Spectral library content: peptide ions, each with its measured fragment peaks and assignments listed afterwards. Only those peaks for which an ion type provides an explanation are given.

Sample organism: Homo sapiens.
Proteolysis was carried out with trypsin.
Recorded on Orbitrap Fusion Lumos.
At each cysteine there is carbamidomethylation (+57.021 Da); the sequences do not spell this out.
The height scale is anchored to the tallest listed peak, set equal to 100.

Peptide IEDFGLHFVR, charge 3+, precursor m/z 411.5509
mz[120.080] = 85 <F immonium>
mz[175.118] = 39 <y(1)>
mz[215.138] = 34 <a(2)>
mz[227.066] = 16 <int ED-H2O>
mz[245.076] = 8 <int ED>
mz[274.187] = 17 <y(2)>
mz[279.660] = 48 <y(4)++>
mz[285.133] = 7 <int HF>
mz[308.170] = 7 <int GLH>
mz[320.124] = 18 <int DFG>
mz[364.713] = 30 <y(6)++>
mz[421.256] = 68 <y(3)>
mz[438.247] = 43 <y(7)++>
mz[487.251] = 9 <y(8)-NH3++>
mz[551.282] = 13 <y(9)-H2O++>
mz[558.314] = 100 <y(4)>
mz[671.399] = 22 <y(5)>
mz[728.418] = 92 <y(6)>
mz[875.489] = 26 <y(7)>
mz[990.514] = 16 <y(8)>
Assignment confidence: 99%

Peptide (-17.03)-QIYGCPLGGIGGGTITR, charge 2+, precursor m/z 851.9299
mz[143.119] = 8 <int LG-CO>
mz[171.112] = 13 <int LG>
mz[175.118] = 12 <y(1)>
mz[360.194] = 12 <a(3)>
mz[381.122] = 14 <int YGC>
mz[388.186] = 28 <b(3)>
mz[445.206] = 17 <b(4)>
mz[549.816] = 14 <y(12)++>
mz[605.231] = 15 <b(5)>
mz[661.362] = 42 <y(7)>
mz[774.451] = 19 <y(8)>
mz[888.486] = 70 <y(10)>
mz[1001.575] = 14 <y(11)>
mz[1098.621] = 100 <y(12)>
Assignment confidence: 99%

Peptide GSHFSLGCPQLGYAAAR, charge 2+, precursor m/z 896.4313
mz[175.118] = 24 <y(1)>
mz[264.108] = 31 <b(3)-H2O>
mz[282.119] = 77 <b(3)>
mz[285.133] = 16 <int HF>
mz[388.228] = 6 <y(4)>
mz[401.191] = 24 <a(4)>
mz[429.189] = 23 <b(4)>
mz[498.208] = 7 <b(5)-H2O>
mz[516.219] = 28 <b(5)>
mz[608.315] = 19 <y(6)>
mz[611.295] = 14 <b(6)-H2O>
mz[629.304] = 6 <b(6)>
mz[824.401] = 9 <y(15)++>
mz[846.355] = 14 <b(8)>
mz[946.507] = 77 <y(9)>
mz[1106.540] = 34 <y(10)>
mz[1163.560] = 96 <y(11)>
mz[1276.643] = 42 <y(12)>
mz[1346.658] = 8 <y(13)-NH3>
mz[1363.672] = 100 <y(13)>
mz[1510.741] = 46 <y(14)>
Assignment confidence: 99%

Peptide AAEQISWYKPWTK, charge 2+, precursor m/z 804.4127
mz[143.081] = 16 <b(2)>
mz[147.112] = 12 <y(1)>
mz[240.097] = 22 <int EQ-H2O>
mz[248.160] = 14 <y(2)>
mz[258.108] = 29 <int EQ>
mz[272.123] = 18 <b(3)>
mz[274.118] = 11 <int SW>
mz[284.138] = 10 <int PW>
mz[292.166] = 10 <int YK>
mz[329.145] = 10 <int AEQ>
mz[385.187] = 11 <int PWT>
mz[400.182] = 37 <b(4)>
mz[434.241] = 7 <y(3)>
mz[531.291] = 100 <y(4)>
mz[641.375] = 7 <y(5)-H2O>
mz[659.386] = 24 <y(5)>
mz[659.850] = 6 <y(10)-H2O++>
mz[733.379] = 8 <y(11)++>
mz[795.906] = 6 <p-NH3++>
mz[822.447] = 27 <y(6)>
mz[931.434] = 8 <b(8)-H2O>
mz[1008.523] = 23 <y(7)>
mz[1095.557] = 93 <y(8)>
mz[1208.644] = 28 <y(9)>
mz[1319.675] = 6 <y(10)-NH3>
mz[1336.702] = 7 <y(10)>
Assignment confidence: 99%

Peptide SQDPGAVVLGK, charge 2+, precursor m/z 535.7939
mz[199.071] = 8 <b(2)-NH3>
mz[204.134] = 11 <y(2)>
mz[216.097] = 50 <b(2)>
mz[244.092] = 6 <int QD>
mz[314.098] = 19 <b(3)-NH3>
mz[317.218] = 14 <y(3)>
mz[325.187] = 11 <int PGAV>
mz[331.124] = 30 <b(3)>
mz[370.736] = 16 <y(8)++>
mz[416.286] = 15 <y(4)>
mz[424.255] = 13 <int PGAVV>
mz[643.416] = 11 <y(7)>
mz[740.465] = 100 <y(8)>
mz[855.491] = 45 <y(9)>
Assignment confidence: 99%